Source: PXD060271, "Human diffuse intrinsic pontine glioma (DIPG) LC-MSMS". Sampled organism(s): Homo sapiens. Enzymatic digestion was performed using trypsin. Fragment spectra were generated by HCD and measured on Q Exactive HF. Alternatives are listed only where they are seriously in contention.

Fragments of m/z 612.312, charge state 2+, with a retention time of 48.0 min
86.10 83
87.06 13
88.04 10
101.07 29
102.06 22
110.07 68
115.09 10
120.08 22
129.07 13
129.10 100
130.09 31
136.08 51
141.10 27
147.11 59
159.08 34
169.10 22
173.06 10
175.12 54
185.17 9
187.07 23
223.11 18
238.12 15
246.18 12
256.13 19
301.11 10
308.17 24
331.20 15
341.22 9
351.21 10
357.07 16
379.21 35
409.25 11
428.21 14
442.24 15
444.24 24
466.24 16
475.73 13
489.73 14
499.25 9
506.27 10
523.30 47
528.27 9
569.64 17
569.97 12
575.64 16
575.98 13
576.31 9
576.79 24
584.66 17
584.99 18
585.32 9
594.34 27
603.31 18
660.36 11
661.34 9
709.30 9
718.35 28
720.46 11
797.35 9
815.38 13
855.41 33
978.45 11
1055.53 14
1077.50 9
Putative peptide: APSIHGHDYVK
Est. probability: 99%
Share of listed intensity explained: 53%
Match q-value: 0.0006
Precursor neutral mass: 1222.609 Da
Residues whose order the peaks leave open: H7-D8
Assignments: 86.10 = Imm-L/I, 88.04 = Imm-D, 110.07 = Imm-H, 129.10 = y1-H2O, 130.09 = y1-NH3, 136.08 = Imm-Y, 141.10 = a2, 147.11 = y1, 169.10 = b2, 238.12 = b3-H2O, 246.18 = y2, 256.13 = b3, 308.17 = internal IHG, 409.25 = y3, 428.21 = y7++, 489.73 = b9++, 506.27 = b5, 528.27 = y9++, 576.79 = y10++, 603.31 = precursor-H2O++, 661.34 = y5, 718.35 = y6, 815.38 = b8, 855.41 = y7, 978.45 = b9, 1055.53 = y9, 1077.50 = b10